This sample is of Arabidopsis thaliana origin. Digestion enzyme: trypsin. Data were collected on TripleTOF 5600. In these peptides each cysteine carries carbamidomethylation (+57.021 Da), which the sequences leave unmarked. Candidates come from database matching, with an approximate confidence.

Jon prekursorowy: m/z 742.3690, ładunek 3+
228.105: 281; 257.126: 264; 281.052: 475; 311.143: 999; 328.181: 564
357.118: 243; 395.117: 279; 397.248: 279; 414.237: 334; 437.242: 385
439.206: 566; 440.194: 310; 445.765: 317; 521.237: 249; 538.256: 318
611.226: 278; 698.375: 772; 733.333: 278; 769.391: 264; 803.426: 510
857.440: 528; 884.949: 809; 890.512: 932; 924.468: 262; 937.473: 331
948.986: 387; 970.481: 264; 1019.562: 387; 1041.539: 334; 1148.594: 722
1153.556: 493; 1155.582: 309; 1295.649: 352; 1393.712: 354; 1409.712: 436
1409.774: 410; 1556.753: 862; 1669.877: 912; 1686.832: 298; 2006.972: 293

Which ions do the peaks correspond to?
y3 +YVR = 437.242 | y7 = 890.512 | y7++ = 445.765 | y8 +E = 1019.562 | y9 +E = 1148.594 | y10 +F = 1295.649 | y11 +N = 1409.712 | y12 +M[Oxidation] = 1556.753 | y14++ +VL = 884.949 | y15++ +Q = 948.986 | y16-H2O = 2006.972 | b5-H2O = 538.256

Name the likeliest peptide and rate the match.
EAQQVLM[Oxidation]NFEEPLKDYVR
Certainty: 99%